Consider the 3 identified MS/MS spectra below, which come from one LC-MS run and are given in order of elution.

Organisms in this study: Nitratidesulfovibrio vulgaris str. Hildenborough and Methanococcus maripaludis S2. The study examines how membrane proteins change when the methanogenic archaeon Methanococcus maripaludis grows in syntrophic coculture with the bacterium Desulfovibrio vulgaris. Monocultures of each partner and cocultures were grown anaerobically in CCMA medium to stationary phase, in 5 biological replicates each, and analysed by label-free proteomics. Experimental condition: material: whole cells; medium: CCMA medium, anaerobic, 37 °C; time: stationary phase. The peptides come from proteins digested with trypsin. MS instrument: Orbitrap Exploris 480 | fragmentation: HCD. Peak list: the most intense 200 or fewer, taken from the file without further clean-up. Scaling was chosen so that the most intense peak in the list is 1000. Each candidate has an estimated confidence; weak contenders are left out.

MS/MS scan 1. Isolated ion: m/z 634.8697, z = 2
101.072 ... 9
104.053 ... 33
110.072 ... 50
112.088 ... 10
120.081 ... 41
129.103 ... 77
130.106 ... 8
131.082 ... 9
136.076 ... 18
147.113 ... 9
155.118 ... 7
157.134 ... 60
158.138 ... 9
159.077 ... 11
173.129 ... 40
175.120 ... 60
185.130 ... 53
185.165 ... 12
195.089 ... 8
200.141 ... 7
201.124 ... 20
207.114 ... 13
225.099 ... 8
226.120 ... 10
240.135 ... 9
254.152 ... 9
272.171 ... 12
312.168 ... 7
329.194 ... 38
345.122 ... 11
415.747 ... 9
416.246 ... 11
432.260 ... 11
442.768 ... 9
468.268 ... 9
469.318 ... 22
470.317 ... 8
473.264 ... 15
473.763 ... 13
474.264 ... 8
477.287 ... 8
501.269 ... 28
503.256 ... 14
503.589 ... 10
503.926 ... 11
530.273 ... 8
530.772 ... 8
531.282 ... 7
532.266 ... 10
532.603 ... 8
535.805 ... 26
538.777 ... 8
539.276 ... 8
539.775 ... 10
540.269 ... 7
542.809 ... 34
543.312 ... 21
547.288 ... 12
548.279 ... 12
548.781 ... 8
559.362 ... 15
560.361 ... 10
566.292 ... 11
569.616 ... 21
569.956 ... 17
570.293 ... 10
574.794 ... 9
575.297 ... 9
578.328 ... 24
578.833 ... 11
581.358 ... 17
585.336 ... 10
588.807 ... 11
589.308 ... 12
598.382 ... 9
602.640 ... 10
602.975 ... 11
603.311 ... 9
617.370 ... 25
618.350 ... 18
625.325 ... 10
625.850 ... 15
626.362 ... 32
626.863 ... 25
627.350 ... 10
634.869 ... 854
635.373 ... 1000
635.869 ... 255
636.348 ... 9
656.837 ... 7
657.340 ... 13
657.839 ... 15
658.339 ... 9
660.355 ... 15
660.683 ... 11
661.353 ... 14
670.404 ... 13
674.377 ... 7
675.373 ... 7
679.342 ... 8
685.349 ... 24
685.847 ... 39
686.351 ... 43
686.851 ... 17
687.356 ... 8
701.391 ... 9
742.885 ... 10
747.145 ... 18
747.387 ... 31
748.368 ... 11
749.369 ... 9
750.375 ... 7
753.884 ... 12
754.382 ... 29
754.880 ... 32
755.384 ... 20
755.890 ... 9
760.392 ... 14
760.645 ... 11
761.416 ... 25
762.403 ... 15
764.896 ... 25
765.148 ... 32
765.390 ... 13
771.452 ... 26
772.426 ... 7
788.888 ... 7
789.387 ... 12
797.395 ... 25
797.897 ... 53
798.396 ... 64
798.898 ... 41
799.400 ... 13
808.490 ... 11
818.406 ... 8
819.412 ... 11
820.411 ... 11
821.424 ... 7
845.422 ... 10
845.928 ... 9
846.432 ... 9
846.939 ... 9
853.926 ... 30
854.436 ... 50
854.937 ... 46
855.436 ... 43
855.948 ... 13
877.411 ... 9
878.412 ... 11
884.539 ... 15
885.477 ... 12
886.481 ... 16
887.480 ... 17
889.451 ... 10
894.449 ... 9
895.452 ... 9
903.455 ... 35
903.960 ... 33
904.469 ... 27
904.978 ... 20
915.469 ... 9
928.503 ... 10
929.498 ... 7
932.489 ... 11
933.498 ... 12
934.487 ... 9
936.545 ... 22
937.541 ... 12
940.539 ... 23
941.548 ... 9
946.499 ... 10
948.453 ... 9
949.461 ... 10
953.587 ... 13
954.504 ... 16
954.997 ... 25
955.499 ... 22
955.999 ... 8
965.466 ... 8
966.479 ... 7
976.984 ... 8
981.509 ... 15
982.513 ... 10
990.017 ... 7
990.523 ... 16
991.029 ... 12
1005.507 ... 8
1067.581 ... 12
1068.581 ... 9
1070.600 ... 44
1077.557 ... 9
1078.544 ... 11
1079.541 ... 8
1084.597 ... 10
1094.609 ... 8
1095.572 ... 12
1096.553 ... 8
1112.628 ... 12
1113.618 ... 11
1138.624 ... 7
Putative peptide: LAMGANIIRPGR (confidence 0.90)
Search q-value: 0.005
Protein's organism: Nitratidesulfovibrio vulgaris
Peaks accounted for:
635.37 → precursor^2+ isotope
634.87 → precursor^2+
635.87 → precursor^2+ 2nd isotope
175.12 → y1
157.13 → a2
185.13 → b2
329.19 → y3
542.81 → y10^2+
104.05 → imm. M
626.36 → precursor-17^2+
626.86 → precursor-17^2+ isotope
578.33 → y11^2+
940.54 → b9
936.55 → y9-17
543.31 → y10^2+ isotope
581.36 → y5-17
937.54 → y9-17 isotope
1067.58 → y10-17
578.83 → y11^2+ isotope
808.49 → y7-17
112.09 → imm. R-17
1068.58 → y10-17 isotope
468.27 → y4-17
941.55 → b9 isotope
598.38 → y5
158.14 → a2 isotope
1094.61 → b11
477.29 → y9^2+
1138.62 → y11-17
312.17 → y3-17

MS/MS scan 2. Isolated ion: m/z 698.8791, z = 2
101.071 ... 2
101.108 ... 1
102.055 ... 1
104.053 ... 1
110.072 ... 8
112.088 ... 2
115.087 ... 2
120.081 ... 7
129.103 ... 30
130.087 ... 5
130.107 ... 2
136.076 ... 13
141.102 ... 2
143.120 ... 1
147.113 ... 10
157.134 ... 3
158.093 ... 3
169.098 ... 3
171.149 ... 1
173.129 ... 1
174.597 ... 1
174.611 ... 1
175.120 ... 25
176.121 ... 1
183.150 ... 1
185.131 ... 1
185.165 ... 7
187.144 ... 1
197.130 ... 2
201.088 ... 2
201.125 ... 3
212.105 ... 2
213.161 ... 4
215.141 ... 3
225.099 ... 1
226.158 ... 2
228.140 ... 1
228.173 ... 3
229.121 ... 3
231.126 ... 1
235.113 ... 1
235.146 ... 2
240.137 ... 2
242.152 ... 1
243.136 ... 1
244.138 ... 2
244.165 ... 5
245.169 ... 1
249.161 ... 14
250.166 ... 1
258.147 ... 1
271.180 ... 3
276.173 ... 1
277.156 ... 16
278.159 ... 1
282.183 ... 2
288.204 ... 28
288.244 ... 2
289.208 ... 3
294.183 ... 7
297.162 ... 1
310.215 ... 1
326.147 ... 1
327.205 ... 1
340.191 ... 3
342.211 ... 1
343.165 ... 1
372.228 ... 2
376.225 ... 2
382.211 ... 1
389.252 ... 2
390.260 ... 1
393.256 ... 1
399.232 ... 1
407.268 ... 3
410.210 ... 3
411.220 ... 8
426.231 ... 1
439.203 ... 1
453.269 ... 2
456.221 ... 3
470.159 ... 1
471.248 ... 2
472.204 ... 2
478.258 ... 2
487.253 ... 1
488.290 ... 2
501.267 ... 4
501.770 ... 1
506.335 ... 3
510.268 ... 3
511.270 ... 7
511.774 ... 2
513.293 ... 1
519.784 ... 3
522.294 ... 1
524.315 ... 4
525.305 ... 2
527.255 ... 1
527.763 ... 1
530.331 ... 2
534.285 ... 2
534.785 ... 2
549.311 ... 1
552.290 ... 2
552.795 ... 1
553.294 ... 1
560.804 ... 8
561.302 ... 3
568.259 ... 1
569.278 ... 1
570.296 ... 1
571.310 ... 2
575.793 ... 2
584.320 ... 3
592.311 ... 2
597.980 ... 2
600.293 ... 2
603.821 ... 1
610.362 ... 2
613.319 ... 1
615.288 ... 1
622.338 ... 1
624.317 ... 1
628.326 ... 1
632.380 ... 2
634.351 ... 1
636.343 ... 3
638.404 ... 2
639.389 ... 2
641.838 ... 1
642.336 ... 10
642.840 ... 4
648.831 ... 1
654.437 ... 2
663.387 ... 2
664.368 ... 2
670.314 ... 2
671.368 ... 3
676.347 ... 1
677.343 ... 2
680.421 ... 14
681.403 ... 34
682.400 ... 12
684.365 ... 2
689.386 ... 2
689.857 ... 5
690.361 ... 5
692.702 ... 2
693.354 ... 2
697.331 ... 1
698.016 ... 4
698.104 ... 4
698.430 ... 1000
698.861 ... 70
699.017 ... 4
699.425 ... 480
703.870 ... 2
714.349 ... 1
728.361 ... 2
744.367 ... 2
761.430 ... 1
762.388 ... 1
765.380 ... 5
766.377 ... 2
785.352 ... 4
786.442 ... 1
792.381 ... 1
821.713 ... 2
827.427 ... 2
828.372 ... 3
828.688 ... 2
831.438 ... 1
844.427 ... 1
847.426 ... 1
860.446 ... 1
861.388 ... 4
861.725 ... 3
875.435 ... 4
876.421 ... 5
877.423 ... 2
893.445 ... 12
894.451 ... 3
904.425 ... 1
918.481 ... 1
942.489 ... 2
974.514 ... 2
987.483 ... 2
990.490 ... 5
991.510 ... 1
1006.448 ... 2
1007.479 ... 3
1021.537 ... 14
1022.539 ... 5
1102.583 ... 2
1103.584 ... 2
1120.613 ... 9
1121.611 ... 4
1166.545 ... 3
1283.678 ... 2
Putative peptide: IYVKQENDLFK (confidence 0.99)
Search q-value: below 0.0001
Protein's organism: Methanococcus maripaludis
Peaks accounted for:
129.10 → y1-18
277.16 → b2
1021.54 → y8
249.16 → a2
136.08 → imm. Y
893.45 → y7
642.34 → y10^2+
147.11 → y1
1120.61 → y9
560.80 → y9^2+
120.08 → imm. F
294.18 → y2
511.27 → y8^2+
690.36 → precursor-17^2+
765.38 → y6
990.49 → b8
876.42 → y7-17
130.09 → y1-17
1022.54 → y8 isotope
1121.61 → y9 isotope
875.44 → y7-18
642.84 → y10^2+ isotope
407.27 → y3
561.30 → y9^2+ isotope
894.45 → y7 isotope
636.34 → y5
101.07 → imm. Q
1103.58 → b9
766.38 → y6 isotope
472.20 → int ENDL
552.29 → b9^2+
877.42 → y7-17 isotope
632.38 → b5
1283.68 → y10
1102.58 → y9-18
130.11 → y1-18 isotope
376.23 → b3
511.77 → y8^2+ isotope
102.06 → imm. E
250.17 → a2 isotope
761.43 → b6
278.16 → b2 isotope
343.17 → int NDL
101.11 → imm. K
276.17 → y2-18
522.29 → y4
553.29 → b9^2+ 2nd isotope
552.80 → b9^2+ isotope

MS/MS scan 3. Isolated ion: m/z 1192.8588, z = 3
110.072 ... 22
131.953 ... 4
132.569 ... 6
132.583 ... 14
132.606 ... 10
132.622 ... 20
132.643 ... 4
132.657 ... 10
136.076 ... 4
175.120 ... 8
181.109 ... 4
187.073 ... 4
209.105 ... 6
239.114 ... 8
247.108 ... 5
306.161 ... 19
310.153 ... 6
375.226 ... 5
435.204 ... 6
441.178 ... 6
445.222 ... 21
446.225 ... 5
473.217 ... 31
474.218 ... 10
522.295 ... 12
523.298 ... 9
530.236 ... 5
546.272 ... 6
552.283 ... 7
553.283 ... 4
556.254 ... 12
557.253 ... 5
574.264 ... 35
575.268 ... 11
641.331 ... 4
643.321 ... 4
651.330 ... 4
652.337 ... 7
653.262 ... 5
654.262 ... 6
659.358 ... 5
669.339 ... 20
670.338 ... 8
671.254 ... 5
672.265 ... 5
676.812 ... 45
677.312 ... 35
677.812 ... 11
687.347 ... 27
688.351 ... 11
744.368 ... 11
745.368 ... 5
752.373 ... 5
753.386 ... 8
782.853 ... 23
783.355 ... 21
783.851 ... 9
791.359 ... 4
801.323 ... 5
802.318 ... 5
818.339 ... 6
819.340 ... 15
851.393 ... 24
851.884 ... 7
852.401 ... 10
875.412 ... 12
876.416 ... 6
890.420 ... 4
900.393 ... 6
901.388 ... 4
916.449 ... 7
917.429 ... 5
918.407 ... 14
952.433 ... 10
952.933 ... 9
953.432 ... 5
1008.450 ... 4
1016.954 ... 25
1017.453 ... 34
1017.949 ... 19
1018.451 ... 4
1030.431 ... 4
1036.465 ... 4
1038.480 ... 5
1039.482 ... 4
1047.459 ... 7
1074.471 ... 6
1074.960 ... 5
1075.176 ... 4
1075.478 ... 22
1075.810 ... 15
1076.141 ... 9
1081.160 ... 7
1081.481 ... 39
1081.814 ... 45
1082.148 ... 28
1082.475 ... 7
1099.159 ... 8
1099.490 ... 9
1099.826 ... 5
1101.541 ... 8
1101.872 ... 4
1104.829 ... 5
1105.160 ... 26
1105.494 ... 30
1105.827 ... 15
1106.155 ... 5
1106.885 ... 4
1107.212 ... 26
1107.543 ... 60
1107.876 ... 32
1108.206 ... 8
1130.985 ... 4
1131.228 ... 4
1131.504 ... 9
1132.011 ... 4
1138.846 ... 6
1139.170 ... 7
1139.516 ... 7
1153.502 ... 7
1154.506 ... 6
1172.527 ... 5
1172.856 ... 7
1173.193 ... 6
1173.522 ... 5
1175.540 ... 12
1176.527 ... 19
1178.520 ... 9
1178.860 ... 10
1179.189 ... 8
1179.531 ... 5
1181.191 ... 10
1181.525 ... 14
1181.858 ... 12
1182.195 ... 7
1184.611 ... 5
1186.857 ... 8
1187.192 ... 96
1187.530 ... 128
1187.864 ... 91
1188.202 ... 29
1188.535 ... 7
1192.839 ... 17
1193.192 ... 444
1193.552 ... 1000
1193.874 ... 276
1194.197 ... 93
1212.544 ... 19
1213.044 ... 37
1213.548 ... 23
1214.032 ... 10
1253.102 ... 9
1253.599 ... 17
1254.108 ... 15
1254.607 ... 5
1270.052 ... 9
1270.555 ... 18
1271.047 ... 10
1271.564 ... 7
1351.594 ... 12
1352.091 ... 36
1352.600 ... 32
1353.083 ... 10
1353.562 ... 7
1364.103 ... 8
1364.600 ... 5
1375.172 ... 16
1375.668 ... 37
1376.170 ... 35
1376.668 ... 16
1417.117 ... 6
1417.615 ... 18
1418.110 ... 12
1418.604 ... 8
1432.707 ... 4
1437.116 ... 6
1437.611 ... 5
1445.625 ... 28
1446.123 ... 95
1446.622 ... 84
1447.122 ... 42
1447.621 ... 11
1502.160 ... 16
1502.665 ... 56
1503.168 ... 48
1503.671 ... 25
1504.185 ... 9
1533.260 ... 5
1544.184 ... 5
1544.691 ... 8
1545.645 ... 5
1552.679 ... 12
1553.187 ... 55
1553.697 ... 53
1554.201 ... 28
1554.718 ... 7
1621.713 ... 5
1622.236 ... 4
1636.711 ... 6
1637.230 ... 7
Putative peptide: YTAHTLGMYDYLDETTHPDTREDVSTEEMR (confidence 0.99)
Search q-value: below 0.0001
Protein's organism: Nitratidesulfovibrio vulgaris
Peaks accounted for:
1187.53 → precursor-17^3+ isotope
1187.19 → precursor-17^3+
1187.86 → precursor-17^3+ 2nd isotope
676.81 → y11^2+
1213.04 → y20^2+ isotope
1352.09 → y22^2+ isotope
574.26 → b5
677.31 → y11^2+ isotope
1017.45 → y17^2+ isotope
1352.60 → y22^2+ 2nd isotope
473.22 → b4
1188.20 → precursor-17^3+ 3rd isotope
1445.63 → y24^2+
687.35 → b6
1016.95 → y17^2+
851.39 → y7
1213.55 → y20^2+ 2nd isotope
782.85 → y13^2+
110.07 → imm. H
445.22 → a4
783.36 → y13^2+ isotope
669.34 → b6-18
306.16 → y2
1017.95 → y17^2+ 2nd isotope
1212.54 → y20^2+
1417.62 → y23^2+ isotope
1270.56 → y21^2+ isotope
1502.16 → y25^2+
1418.11 → y23^2+ 2nd isotope
1552.68 → y26^2+
556.25 → b5-18
1351.59 → y22^2+
875.41 → b8
744.37 → b7
677.81 → y11^2+ 2nd isotope
688.35 → b6 isotope
575.27 → b5 isotope
1271.05 → y21^2+ 2nd isotope
952.43 → y16^2+
852.40 → y7 isotope
474.22 → b4 isotope
783.85 → y13^2+ 2nd isotope
1270.05 → y21^2+
952.93 → y16^2+ isotope
175.12 → y1
1186.86 → precursor-18^3+
1544.69 → y26-17^2+ isotope
1418.60 → y23^2+ 3rd isotope
670.34 → b6-18 isotope
1153.50 → b10
1154.51 → b10 isotope
1074.47 → y18^2+
876.42 → b8 isotope
1437.12 → y24-17^2+
1417.12 → y23^2+
546.27 → a5
310.15 → int TAH
435.20 → y3
446.23 → a4 isotope
659.36 → a6
1038.48 → b9
557.25 → b5-18 isotope
1437.61 → y24-17^2+ isotope
953.43 → y16^2+ 2nd isotope
1544.18 → y26-17^2+
247.11 → b2-18
1104.83 → y28^3+
745.37 → b7 isotope
1018.45 → y17^2+ 3rd isotope
136.08 → imm. Y
1039.48 → b9 isotope
1008.45 → y17-17^2+